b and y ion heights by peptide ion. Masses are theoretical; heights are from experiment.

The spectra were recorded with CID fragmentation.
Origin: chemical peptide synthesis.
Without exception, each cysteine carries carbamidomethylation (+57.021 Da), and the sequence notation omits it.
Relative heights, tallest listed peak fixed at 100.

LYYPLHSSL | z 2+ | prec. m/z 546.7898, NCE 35
277.15 38 b2
306.17 1 y3
327.18 2 y6++
408.72 17 y7++
440.22 24 b3
443.22 3 y4
481.24 8 b8++
490.25 9 y8++
537.27 33 b4
650.35 2 b5
653.36 62 y6
787.41 3 b6
816.43 100 y7
874.45 2 b7
961.48 4 b8
979.49 3 y8

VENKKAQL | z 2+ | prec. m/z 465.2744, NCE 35
229.12 12 b2
230.15 1 y4++
294.20 30 y5++
300.18 1 b5++
351.22 100 y6++
399.73 3 b7++
415.74 95 y7++
459.29 1 y4
587.39 10 y5
701.43 27 y6
798.45 1 b7
830.47 2 y7

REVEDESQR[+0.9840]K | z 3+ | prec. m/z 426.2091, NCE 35
147.11 27 y1
193.11 1 b3++
216.63 8 y3++
257.63 29 b4++
260.15 26 y4++
286.15 10 b2
304.20 16 y2
315.15 72 b5++
324.67 11 y5++
379.67 89 b6++
382.18 35 y6++
385.22 54 b3
432.26 23 y3
446.70 8 y7++
487.21 16 b8++
496.24 15 y8++
514.26 97 b4
519.29 100 y4
560.76 4 y9++
565.76 34 b9++
629.29 53 b5
648.33 11 y5
758.33 17 b6
763.36 7 y6
845.36 4 b7
973.42 2 b8

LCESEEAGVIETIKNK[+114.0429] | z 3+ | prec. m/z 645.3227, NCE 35
261.16 5 y1
274.12 12 b2
359.22 3 y5++
375.20 10 y2
403.16 5 b3
423.74 3 y6++
480.28 8 y7++
490.20 1 b4
503.29 20 y3
529.81 2 y8++
558.32 5 y9++
593.84 3 y10++
616.38 20 y4
619.24 4 b5
658.36 3 y11++
717.43 27 y5
722.89 3 y12++
748.28 3 b6
766.40 14 y13++
780.38 2 b14++
819.32 4 b7
830.92 100 y14++
837.41 7 b15++
846.47 30 y6
876.34 15 b8
910.94 13 y15++
959.55 10 y7
975.41 27 b9
1088.49 4 b10
1217.54 1 b11

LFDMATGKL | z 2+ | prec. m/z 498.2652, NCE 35
260.20 2 y2
261.16 28 b2
317.22 8 y3
376.19 21 b3
418.27 20 y4
432.72 15 b8++
441.72 2 y8++
489.30 37 y5
507.23 3 b4
578.26 15 b5
620.34 15 y6
679.31 7 b6
735.37 100 y7
736.33 33 b7
864.43 20 b8
882.44 9 y8

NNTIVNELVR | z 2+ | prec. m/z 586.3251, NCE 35
175.12 6 y1
229.09 19 b2
274.19 12 y2
330.14 12 b3
365.22 2 y6++
387.27 8 y3
421.76 2 y7++
443.22 21 b4
472.28 4 y8++
516.31 11 y4
529.30 8 y9++
542.29 14 b5
630.36 34 y5
656.34 5 b6
729.43 100 y6
785.38 5 b7
842.51 48 y7
898.46 8 b8
943.56 37 y8
997.53 8 b9

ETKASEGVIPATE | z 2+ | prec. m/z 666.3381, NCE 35
231.10 2 b2
249.11 8 y2
417.20 100 y4
517.26 1 b5
530.28 35 y5
542.29 2 b11++
551.29 2 y11++
592.81 13 b12++
601.82 2 y12++
629.35 2 y6
646.30 2 b6
686.37 3 y7
802.39 18 b8
815.41 1 y8
902.45 1 y9
915.48 85 b9
973.48 2 y10
1083.57 6 b11
1101.58 1 y11
1184.62 2 b12

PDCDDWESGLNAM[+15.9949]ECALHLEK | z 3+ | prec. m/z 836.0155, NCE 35
276.16 10 y2
355.71 14 y6++
373.12 19 b3
389.24 24 y3
488.14 29 b4
500.25 10 y8++
526.30 43 y4
573.77 19 y9++
603.17 76 b5
609.29 48 y10++
639.38 33 y5
666.31 33 y11++
710.42 19 y6
722.85 29 y12++
751.36 52 y13++
789.25 48 b6
794.88 71 y14++
859.40 71 y15++
870.45 33 y7
918.29 33 b7
952.44 67 y16++
999.49 52 y8
1005.33 24 b8
1009.95 52 y17++
1059.40 48 b18++
1062.35 33 b9
1067.46 43 y18++
1115.95 29 b19++
1146.53 29 y9
1147.48 100 y19++
1175.43 19 b10
1180.47 38 b20++
1204.99 19 y20++
1217.57 24 y10
1289.47 10 b11
1331.61 29 y11
1360.51 10 b12

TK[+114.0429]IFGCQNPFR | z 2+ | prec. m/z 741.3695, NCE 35
322.19 2 y2
331.19 3 b5++
344.19 26 b2
411.20 2 b6++
419.24 33 y3
439.70 6 y7++
457.28 45 b3
475.23 2 b7++
513.23 5 y8++
532.25 2 b8++
533.28 19 y4
569.78 3 y9++
604.35 32 b4
654.31 2 b10++
661.37 21 b5
690.85 15 y10++
821.40 20 b6
878.39 65 y7
949.46 8 b7
1025.46 100 y8
1063.50 21 b8
1138.55 86 y9
1160.55 1 b9
1307.62 6 b10

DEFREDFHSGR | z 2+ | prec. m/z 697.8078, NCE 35
319.17 2 y3
456.23 3 y4
502.24 2 y8++
538.73 2 b8++
548.25 10 b4
575.77 100 y9++
582.24 3 b9++
603.30 57 y5
610.75 4 b10++
640.29 89 y10++
677.29 10 b5
718.33 6 y6
792.32 46 b6
847.37 7 y7
939.38 3 b7
1076.44 3 b8
1220.50 2 b10

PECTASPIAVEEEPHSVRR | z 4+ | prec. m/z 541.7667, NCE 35
175.12 8 y1
227.10 2 b2
376.22 5 y6++
387.13 2 b3
413.21 15 y10+++
430.29 1 y3
436.89 14 y11+++
440.74 6 y7++
474.59 2 y12+++
488.18 2 b4
505.26 23 y8++
506.94 70 y13+++
535.95 9 y14+++
559.22 6 b5
569.78 55 y9++
593.31 2 y16+++
619.32 66 y10++
646.25 25 b6
654.84 100 y11++
689.67 2 y18+++
711.38 13 y12++
743.30 4 b7
759.90 16 y13++
803.42 3 y14++
838.94 2 y15++
856.39 11 b8
927.42 10 b9

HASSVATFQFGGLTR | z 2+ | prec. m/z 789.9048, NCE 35
276.17 3 y2
296.14 5 b3
383.17 4 b4
389.25 2 y3
446.27 8 y4
465.23 3 b9++
482.24 15 b5
503.29 17 y5
553.27 16 b6
595.78 1 b12++
642.34 3 y12++
650.36 24 y6
654.32 10 b7
685.86 1 y13++
702.85 2 b14++
721.38 2 y14++
778.42 17 y7
801.39 6 b8
925.49 35 y8
929.45 13 b9
1026.54 58 y9
1076.52 11 b10
1097.57 99 y10
1133.54 5 b11
1190.56 3 b12
1196.64 18 y11
1283.67 34 y12
1303.64 4 b13
1370.71 100 y13
1404.69 5 b14
1441.74 16 y14

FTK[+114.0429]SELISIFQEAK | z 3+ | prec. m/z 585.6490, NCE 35
218.15 4 y2
249.12 3 b2
311.66 3 y5++
347.19 6 y3
354.17 2 b5++
368.21 8 y6++
410.71 13 b6++
411.72 22 y7++
467.26 51 b7++
468.26 20 y8++
475.25 22 y4
491.26 4 b3
510.77 21 b8++
524.81 2 y9++
567.31 72 b9++
578.29 1 b4
622.32 100 y5
632.84 3 y11++
640.85 8 b10++
704.88 30 b11++
707.34 8 b5
735.40 26 y6
753.91 8 y12++
769.40 12 b12++
804.92 20 b13++
820.42 31 b6
822.44 69 y7
933.50 18 b7
935.52 7 y8
1020.54 8 b8
1133.62 2 b9